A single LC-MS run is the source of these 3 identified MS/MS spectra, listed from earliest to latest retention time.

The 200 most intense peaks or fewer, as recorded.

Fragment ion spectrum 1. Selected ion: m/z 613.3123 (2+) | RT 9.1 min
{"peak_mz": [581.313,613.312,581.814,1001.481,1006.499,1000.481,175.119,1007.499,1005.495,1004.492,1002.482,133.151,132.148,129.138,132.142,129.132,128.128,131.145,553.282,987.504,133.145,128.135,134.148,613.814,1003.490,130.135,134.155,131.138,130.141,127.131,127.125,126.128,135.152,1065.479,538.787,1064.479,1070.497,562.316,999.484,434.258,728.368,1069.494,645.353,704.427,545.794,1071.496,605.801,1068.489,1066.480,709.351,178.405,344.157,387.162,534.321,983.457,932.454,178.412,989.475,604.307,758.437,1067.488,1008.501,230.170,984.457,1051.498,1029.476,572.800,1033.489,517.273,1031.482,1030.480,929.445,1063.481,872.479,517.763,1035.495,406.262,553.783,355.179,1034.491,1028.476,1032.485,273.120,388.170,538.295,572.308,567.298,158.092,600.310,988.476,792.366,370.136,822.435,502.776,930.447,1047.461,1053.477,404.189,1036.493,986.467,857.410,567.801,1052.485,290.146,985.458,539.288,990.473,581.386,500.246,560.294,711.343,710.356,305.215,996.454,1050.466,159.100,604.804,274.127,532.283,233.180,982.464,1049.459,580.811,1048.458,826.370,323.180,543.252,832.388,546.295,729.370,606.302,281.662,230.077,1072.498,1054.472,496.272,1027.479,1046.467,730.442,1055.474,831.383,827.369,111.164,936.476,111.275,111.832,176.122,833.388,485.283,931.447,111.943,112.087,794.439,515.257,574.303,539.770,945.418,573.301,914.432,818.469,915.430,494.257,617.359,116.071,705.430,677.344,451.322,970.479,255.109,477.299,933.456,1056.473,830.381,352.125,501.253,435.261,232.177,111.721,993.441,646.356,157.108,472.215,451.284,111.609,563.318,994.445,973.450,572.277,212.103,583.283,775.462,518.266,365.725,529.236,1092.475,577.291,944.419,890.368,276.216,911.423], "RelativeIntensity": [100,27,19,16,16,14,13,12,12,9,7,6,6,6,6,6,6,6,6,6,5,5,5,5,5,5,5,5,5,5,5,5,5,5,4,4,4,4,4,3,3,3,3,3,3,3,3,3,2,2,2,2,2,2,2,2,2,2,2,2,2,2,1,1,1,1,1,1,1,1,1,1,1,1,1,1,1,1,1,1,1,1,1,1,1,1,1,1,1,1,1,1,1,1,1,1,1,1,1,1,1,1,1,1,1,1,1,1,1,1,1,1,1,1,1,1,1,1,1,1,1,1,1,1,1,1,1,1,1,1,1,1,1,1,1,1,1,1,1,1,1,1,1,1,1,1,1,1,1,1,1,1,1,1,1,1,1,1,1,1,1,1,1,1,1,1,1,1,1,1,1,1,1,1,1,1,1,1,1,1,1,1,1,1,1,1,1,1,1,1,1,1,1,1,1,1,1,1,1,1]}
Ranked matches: {"(tmtpro)-EQM(ox)INDR": 0.90}
What each peak is: p-CH4SO++ = 581.313 | p++ = 613.312 | p-CH4SO++ 13C = 581.814 | y(1) = 175.119 | tag reporter = 133.151 | tag reporter = 132.148 | tag reporter = 129.138 | tag reporter = 132.142 | tag reporter = 129.132 | tag reporter = 128.128 | tag reporter = 131.145 | b(6)-CH4SO = 987.504 | tag reporter = 133.145 | tag reporter = 128.135 | tag reporter = 134.148 | p++ 13C = 613.814 | tag reporter = 130.135 | tag reporter = 134.155 | tag reporter = 131.138 | tag reporter = 130.141 | tag reporter = 127.131 | tag reporter = 127.125 | tag reporter = 126.128 | tag reporter = 135.152 | b(2) = 562.316 | b(1) = 434.258 | y(6)-CH4SO = 728.368 | b(3)-CH4SO = 645.353 | b(3) = 709.351 | y(3)-NH3 = 387.162 | a(2) = 534.321 | p-H2O++ = 604.307 | b(4)-CH4SO = 758.437 | b(6) = 1051.498 | b(6)-H2O = 1033.489 | y(4) = 517.273 | b(5)-CH4SO = 872.479 | b(6)-H2O 13C2 = 1035.495 | a(1) = 406.262 | b(6)-H2O 13C = 1034.491 | y(2)-NH3 = 273.120 | y(3)-NH3 13C = 388.170 | y(1)-NH3 = 158.092 | y(5)-CH4SO = 600.310 | y(6) = 792.366 | b(4) = 822.435 | y(3) = 404.189 | b(6)-H2O 13C3 = 1036.493 | y(2) = 290.146 | y(4)-NH3 = 500.246 | b(3) 13C = 710.356 | tag ion = 305.215 | p-H2O++ 13C = 604.804 | y(6)-CH4SO 13C = 729.370 | b(5) = 936.476 | y(1) 13C = 176.122 | R-NH3 immonium = 112.087 | a(4) = 794.439 | y(4)-NH3 13C = 501.253 | b(1) 13C = 435.261 | b(3)-CH4SO 13C = 646.356 | y(1)-H2O = 157.108 | b(2) 13C = 563.318

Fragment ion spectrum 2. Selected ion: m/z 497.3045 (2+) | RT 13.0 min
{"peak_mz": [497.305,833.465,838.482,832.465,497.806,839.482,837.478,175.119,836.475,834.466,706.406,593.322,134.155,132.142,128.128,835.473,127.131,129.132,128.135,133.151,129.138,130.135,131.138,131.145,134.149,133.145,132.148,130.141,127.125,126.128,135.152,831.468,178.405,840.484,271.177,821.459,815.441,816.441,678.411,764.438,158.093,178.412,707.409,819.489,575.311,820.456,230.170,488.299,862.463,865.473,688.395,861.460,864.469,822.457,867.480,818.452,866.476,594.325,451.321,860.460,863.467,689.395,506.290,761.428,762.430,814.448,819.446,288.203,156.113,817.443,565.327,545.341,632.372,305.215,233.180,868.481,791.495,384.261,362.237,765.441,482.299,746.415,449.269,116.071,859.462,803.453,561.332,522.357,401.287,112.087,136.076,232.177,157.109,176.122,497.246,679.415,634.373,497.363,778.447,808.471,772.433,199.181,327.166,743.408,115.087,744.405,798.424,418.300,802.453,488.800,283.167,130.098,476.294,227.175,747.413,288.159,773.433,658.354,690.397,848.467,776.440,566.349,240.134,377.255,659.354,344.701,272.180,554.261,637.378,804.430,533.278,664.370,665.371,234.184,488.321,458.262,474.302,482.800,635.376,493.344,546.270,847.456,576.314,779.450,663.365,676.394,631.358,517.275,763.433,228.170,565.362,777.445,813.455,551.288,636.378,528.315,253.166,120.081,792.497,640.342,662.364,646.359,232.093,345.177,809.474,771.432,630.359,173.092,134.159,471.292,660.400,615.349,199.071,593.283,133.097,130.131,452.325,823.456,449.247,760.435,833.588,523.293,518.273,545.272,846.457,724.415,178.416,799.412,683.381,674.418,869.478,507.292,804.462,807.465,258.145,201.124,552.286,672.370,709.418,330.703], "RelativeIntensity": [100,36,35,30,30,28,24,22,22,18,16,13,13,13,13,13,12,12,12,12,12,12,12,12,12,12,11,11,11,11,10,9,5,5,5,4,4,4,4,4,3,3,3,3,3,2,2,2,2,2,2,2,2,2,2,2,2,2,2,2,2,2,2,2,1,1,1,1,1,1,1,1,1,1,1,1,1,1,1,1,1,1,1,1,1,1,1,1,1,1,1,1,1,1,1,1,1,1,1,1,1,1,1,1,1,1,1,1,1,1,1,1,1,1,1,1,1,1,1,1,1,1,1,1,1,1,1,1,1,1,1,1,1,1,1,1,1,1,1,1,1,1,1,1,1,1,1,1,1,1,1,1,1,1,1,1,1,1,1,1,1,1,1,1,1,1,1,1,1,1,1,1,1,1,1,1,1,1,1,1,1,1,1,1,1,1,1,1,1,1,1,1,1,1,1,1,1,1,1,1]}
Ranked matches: {"(tmtpro)-GSGSLLR": 0.99}
What each peak is: p++ = 497.305 | p++ 13C = 497.806 | y(1) = 175.119 | b(5) = 706.406 | b(4) = 593.322 | tag reporter = 134.155 | tag reporter = 132.142 | tag reporter = 128.128 | tag reporter = 127.131 | tag reporter = 129.132 | tag reporter = 128.135 | tag reporter = 133.151 | tag reporter = 129.138 | tag reporter = 130.135 | tag reporter = 131.138 | tag reporter = 131.145 | tag reporter = 134.149 | tag reporter = 133.145 | tag reporter = 132.148 | tag reporter = 130.141 | tag reporter = 127.125 | tag reporter = 126.128 | tag reporter = 135.152 | y(2)-NH3 = 271.177 | a(5) = 678.411 | y(1)-NH3 = 158.093 | b(5) 13C = 707.409 | b(6) = 819.489 | b(4)-H2O = 575.311 | p-H2O++ = 488.299 | b(5)-H2O = 688.395 | b(4) 13C = 594.325 | b(5)-H2O 13C = 689.395 | b(3) = 506.290 | y(2) = 288.203 | a(4) = 565.327 | y(5) = 545.341 | y(6) = 632.372 | tag ion = 305.215 | a(6) = 791.495 | y(3)-NH3 = 384.261 | b(1) = 362.237 | b(2) = 449.269 | y(3) = 401.287 | R-NH3 immonium = 112.087 | y(1)-H2O = 157.109 | y(1) 13C = 176.122 | a(5) 13C = 679.415 | p-H2O++ 13C = 488.800 | b(5)-H2O 13C2 = 690.397 | GSL-H2O internal = 240.134 | y(2)-NH3 13C = 272.180 | y(4) = 488.321 | b(4)-H2O 13C = 576.314 | y(5)-NH3 = 528.315 | a(6) 13C = 792.497 | SGS internal = 232.093 | SGSL internal = 345.177 | tag reporter = 134.159 | y(4)-NH3 = 471.292 | y(6)-NH3 = 615.349 | tag reporter = 130.131 | b(3) 13C = 507.292 | GSL internal = 258.145

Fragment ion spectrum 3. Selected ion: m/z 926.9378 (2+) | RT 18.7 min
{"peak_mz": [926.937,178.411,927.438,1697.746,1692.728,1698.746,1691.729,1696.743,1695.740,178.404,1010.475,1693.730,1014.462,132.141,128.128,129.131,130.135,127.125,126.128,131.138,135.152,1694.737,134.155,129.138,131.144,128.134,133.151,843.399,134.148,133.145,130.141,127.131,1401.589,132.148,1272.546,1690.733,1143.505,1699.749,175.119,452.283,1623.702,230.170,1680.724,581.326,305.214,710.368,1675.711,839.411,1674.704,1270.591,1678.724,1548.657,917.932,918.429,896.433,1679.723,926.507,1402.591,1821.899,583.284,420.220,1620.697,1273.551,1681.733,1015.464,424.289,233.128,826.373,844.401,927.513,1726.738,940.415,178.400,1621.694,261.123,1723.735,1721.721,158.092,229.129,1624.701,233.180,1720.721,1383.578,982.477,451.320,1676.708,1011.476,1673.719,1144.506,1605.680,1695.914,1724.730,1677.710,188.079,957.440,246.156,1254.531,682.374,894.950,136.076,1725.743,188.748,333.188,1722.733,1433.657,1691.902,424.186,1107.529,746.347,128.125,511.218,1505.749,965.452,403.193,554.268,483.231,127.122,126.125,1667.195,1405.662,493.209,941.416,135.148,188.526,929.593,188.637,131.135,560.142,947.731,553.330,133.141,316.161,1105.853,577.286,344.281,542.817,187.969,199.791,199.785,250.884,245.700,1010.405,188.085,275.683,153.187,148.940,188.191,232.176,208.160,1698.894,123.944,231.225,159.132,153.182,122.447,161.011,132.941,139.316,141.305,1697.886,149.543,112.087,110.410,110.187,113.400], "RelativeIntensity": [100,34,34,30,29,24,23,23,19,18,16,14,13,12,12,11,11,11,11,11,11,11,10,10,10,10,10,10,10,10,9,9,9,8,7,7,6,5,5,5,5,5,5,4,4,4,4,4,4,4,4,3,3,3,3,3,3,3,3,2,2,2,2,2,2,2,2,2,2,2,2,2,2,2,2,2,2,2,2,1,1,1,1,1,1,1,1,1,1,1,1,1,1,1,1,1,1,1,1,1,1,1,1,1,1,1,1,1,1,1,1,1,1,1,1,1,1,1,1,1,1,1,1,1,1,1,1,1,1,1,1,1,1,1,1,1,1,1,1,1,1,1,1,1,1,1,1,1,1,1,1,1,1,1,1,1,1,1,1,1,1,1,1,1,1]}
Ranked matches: {"(tmtpro)-FEEEGNPYYSSAR": 0.99}
What each peak is: p++ = 926.937 | p++ 13C = 927.438 | b(6) = 1010.475 | y(9) = 1014.462 | tag reporter = 132.141 | tag reporter = 128.128 | tag reporter = 129.131 | tag reporter = 130.135 | tag reporter = 127.125 | tag reporter = 126.128 | tag reporter = 131.138 | tag reporter = 135.152 | tag reporter = 134.155 | tag reporter = 129.138 | tag reporter = 131.144 | tag reporter = 128.134 | tag reporter = 133.151 | y(7) = 843.399 | tag reporter = 134.148 | tag reporter = 133.145 | tag reporter = 130.141 | tag reporter = 127.131 | y(12) = 1401.589 | tag reporter = 132.148 | y(11) = 1272.546 | y(10) = 1143.505 | y(1) = 175.119 | b(1) = 452.283 | b(2) = 581.326 | tag ion = 305.214 | b(3) = 710.368 | b(4) = 839.411 | b(8) = 1270.591 | p-H2O++ = 917.932 | p-H2O++ 13C = 918.429 | b(5) = 896.433 | y(12) 13C = 1402.591 | y(5) = 583.284 | y(4) = 420.220 | y(11) 13C = 1273.551 | y(9) 13C = 1015.464 | a(1) = 424.289 | y(7)-NH3 = 826.373 | y(7) 13C = 844.401 | y(8)-NH3 = 940.415 | y(1)-NH3 = 158.092 | y(2)-NH3 = 229.129 | y(12)-H2O = 1383.578 | a(6) = 982.477 | b(6) 13C = 1011.476 | y(10) 13C = 1144.506 | y(8) = 957.440 | y(2) = 246.156 | y(11)-H2O = 1254.531 | a(3) = 682.374 | Y immonium = 136.076 | y(3) = 333.188 | b(9) = 1433.657 | PYY internal = 424.186 | b(7) = 1107.529 | y(6) = 746.347 | tag reporter = 128.125 | PYYS internal = 511.218 | y(4)-NH3 = 403.193 | tag reporter = 127.122 | tag reporter = 126.125 | a(9) = 1405.662 | y(8)-NH3 13C = 941.416 | tag reporter = 135.148 | tag reporter = 131.135 | a(2) = 553.330 | tag reporter = 133.141 | y(3)-NH3 = 316.161 | R-NH3 immonium = 112.087

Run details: The specimen is from Homo sapiens. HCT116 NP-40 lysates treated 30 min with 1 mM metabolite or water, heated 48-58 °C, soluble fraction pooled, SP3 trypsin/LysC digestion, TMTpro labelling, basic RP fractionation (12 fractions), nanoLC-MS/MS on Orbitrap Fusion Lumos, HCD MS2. Enzyme used for proteolysis: trypsin. Instrument: Orbitrap Fusion Lumos (fragmentation by HCD).